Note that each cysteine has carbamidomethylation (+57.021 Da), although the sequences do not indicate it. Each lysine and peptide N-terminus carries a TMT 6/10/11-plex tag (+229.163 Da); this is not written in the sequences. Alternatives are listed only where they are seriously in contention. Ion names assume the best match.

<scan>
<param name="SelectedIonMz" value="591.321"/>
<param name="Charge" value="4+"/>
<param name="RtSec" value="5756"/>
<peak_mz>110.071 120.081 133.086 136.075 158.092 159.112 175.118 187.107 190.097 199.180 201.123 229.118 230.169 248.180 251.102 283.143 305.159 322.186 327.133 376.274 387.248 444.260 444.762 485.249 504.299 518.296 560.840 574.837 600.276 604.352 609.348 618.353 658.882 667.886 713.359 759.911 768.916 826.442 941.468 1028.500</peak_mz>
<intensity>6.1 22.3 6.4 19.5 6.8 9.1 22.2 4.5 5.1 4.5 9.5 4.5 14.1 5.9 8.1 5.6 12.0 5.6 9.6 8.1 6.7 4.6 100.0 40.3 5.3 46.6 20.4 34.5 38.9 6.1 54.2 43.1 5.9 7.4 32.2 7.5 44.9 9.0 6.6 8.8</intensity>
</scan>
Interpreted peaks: 175.118 = y1 +R, 322.186 = y2 +F, 485.249 = y3 +Y, 600.276 = y4 +D, 713.359 = y5 +I, 826.442 = y6 +I, 941.468 = y7 +D, 1028.500 = y8 +S, 387.248 = b3 2+ +GKE, 444.762 = b4 2+ +D, 518.296 = b5 2+ +F, 574.837 = b6 2+ +L, 618.353 = b7 2+ +S, 667.886 = b8 2+ +V, 768.916 = b10 2+ +SD, 158.092 = y1-NH3, 305.159 = y2-NH3, 609.348 = b7-H2O 2+, 658.882 = b8-H2O 2+, 759.911 = b10-H2O 2+, 159.112 = int. SV-CO, 187.107 = int. SV, 201.123 = int. LS, 229.118 = int. DI, 120.081 = imm. F, 136.075 = imm. Y, 230.169 = intact tag
Ranking:
1. GKEDFLSVSDIIDYFR, probability 99%
Modified residues: only the fixed ones
Bond coverage: 13 of 15
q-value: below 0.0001
Protein match: Lymphocyte cytosolic protein 2 (Lcp2, Q60787)
Taxon: Mus musculus

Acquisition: Organism(s): Mus musculus. Experimental condition: material: CD4+ T cell blasts; extract: streptavidin affinity purification; mixed: p110δ-AviTag vs control pull-down, unstimulated vs TCR-stimulated. The protease here was trypsin. Spectra were acquired by HCD fragmentation; the instrument was Q Exactive Plus.